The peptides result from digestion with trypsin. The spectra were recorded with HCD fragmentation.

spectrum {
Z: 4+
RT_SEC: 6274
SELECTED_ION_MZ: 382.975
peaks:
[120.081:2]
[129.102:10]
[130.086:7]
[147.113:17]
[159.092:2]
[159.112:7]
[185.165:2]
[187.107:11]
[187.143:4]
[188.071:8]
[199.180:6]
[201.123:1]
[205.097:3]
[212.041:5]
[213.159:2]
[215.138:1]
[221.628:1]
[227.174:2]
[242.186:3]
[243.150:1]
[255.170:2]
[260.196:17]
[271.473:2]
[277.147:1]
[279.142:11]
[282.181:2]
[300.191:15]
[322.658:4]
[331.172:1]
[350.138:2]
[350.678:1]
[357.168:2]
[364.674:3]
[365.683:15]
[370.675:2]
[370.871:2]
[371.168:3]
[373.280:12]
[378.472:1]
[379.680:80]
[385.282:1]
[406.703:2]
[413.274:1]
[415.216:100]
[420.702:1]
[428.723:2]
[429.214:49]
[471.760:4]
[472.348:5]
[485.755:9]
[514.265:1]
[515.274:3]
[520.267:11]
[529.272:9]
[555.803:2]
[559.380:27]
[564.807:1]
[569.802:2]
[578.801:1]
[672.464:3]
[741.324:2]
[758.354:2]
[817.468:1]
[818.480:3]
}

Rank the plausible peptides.
RERDSNVLSVIIK - almost certain

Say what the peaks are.
b6++ (379.68), b7++ (429.21), y5 (559.38), y2 (260.20), y1 (147.11), internal VLS (300.19), y3 (373.28), internal SV (187.11), b9-H2O++ (520.27), b4++ (279.14), y1-H2O (129.10), b8++ (485.76), b9++ (529.27), y1-NH3 (130.09), internal SV-CO (159.11), internal II-CO (199.18), y4 (472.35), y3++ (187.14), b5++ (322.66), b6-NH3++ (371.17), y2-H2O (242.19), y6 (672.46), internal II (227.17), internal VLS-H2O (282.18), b6-H2O++ (370.68), internal VL-CO (185.17), b6 (758.35), internal VL (213.16), b10-H2O++ (569.80), b6-NH3 (741.32), b7-NH3++ (420.70), prec-H2O++++ (378.47), b10++ (578.80), internal LSVI (413.27), b3++ (221.63), internal LS (201.12)

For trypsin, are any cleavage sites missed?
The missed-cleavage count is 2, with no cut after R1 and R3.

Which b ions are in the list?
b3, b4, b5, b6, b7, b8, b9 and b10.

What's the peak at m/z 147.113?
The peak at m/z 147.113 belongs to y1, i.e. the last residue (K), charge 1+.

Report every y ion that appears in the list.
y1, y2, y3, y4, y5 and y6.